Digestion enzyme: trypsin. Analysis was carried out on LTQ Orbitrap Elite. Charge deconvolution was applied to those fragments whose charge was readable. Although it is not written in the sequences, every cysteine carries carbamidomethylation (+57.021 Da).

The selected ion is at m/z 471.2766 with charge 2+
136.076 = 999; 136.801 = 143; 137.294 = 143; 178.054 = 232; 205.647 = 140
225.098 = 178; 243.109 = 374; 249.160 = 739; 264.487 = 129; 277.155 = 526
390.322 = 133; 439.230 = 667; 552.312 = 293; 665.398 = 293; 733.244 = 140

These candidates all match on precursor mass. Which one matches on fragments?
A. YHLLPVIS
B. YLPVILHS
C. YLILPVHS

The answer is C.

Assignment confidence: 0.99
Identified fragments: 136.08: Imm-Y; 225.10: y(2)-H2O; 243.11: y(2); 249.16: a(2); 277.16: b(2); 439.23: y(4); 552.31: y(5); 665.40: y(6)